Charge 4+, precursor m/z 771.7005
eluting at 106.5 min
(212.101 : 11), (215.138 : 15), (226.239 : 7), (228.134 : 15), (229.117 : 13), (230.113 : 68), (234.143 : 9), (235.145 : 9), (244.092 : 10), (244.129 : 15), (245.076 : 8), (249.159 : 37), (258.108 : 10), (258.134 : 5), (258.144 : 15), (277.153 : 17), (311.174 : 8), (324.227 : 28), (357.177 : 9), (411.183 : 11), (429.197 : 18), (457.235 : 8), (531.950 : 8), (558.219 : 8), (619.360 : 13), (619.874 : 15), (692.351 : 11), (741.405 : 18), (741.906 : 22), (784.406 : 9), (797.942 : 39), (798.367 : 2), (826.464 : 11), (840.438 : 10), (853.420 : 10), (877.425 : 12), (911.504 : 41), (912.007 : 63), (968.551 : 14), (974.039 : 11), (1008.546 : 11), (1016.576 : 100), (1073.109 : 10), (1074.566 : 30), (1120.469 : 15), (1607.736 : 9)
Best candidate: YIEPLPLLLPINILEDFTK(me3)PLSLSFR
Estimated confidence: 35%
Runners-up: none
Precursor neutral mass: 3082.773 Da
Fragment ions: y10++ = 619.360 | y12++ = 741.405 | y13++ = 797.942 | y15++ = 911.504 | y17++ = 1016.576 | y18++ = 1073.109 | b2+ = 277.153 | b7+ = 826.464 | a2+ = 249.159 | LPL internal = 324.227 | y12++ isotope = 741.906 | y15++ isotope = 912.007

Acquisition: Organism(s): Phaeodactylum tricornutum. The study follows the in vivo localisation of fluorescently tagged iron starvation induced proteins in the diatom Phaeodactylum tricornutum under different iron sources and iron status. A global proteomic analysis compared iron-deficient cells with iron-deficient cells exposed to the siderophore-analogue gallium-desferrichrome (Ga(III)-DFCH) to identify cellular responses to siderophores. Sample details: material: cells. Peptides were produced with trypsin as the protease. The instrument was Q Exactive Plus.